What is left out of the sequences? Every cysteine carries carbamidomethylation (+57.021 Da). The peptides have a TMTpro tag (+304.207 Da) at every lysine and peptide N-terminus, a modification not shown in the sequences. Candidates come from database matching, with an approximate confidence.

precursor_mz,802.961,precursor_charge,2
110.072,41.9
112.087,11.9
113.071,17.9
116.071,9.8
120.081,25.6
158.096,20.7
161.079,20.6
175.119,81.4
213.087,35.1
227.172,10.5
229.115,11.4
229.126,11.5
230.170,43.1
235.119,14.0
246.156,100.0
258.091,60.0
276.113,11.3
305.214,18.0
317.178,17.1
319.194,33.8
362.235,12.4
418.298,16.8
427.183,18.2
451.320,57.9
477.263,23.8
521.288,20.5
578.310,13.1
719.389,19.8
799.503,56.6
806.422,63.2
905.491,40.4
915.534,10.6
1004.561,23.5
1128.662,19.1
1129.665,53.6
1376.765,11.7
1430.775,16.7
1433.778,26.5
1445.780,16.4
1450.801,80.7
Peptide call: GDTLDVVLLEAR 99%
Molecular formula: C64[13C]7H122N16[15N]2O23 | Share of listed intensity explained: 39% | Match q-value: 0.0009 | From protein: Transcription initiation factor TFIID subunit 3 (TAF3, Q5VWG9) | Protein positions: 202-213 | Taxon: Homo sapiens | Neutral mass: 1603.907 Da | Residues whose order the peaks leave open: L4-D5, L8-E10
What each peak is:
mz,ion
112.087,imm R-NH3
175.119,y1
246.156,y2
305.214,whole tag
362.235,b1
477.263,b2
578.310,b3
799.503,y7
806.422,b5
905.491,b6
1004.561,b7
1128.662,y10

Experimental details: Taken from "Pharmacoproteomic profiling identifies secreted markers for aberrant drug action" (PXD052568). Source species: Homo sapiens. Conditions of this sample: strain: HepaRG. Proteolytic enzyme: trypsin.